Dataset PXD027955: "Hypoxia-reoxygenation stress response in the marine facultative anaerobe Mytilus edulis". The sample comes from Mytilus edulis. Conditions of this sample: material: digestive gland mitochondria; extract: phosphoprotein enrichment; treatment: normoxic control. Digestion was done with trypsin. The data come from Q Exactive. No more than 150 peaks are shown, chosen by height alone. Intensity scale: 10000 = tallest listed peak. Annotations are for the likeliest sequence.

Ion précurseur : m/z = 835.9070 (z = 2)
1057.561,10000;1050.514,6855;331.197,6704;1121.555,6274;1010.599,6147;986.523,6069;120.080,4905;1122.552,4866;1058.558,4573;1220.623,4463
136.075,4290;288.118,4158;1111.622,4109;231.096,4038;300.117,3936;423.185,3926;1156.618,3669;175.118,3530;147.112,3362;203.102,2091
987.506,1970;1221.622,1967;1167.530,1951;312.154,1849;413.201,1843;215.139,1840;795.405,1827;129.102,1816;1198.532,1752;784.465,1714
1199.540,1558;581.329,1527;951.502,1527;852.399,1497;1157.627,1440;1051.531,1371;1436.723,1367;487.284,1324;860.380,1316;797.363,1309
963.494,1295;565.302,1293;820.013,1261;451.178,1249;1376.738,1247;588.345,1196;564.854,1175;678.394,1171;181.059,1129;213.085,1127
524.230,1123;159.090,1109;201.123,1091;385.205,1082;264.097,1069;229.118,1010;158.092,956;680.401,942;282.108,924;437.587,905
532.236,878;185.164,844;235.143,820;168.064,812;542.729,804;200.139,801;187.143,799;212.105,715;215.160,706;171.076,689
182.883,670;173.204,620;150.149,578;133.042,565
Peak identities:
| m/z | ion |
|---|---|
| 175.12 | y1 |
| 588.35 | y5 |
| 963.49 | y8 |
| 1050.51 | y9 |
| 1121.56 | y10 |
| 1220.62 | y11 |
| 231.10 | b2 |
| 288.12 | b3 |
| 451.18 | b4 |
| 158.09 | y1-NH3 |
| 784.47 | y7-CH4SO |
| 986.52 | y9-CH4SO |
| 1057.56 | y10-CH4SO |
| 1156.62 | y11-CH4SO |
| 213.09 | b2-H2O |
| 532.24 | b5-H2O |
| 203.10 | a2 |
| 423.19 | a4 |
| 136.08 | imm(Y) |
| 1058.56 | y10-CH4SO 13C |
| 1122.55 | y10 13C |
| 1157.63 | y11-CH4SO 13C |
| 1221.62 | y11 13C |
Leading candidate: TEGYVASDLM[+15.9949]NLVSR (secure)
Chemical formula: C70H115N19O26S
Calculated mass: 1669.7981 Da
Bond coverage: 8 of 14
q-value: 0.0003
Observed mass: 1669.799 Da
Order not shown by the fragments: T1-E2, D8-M10, N11-S14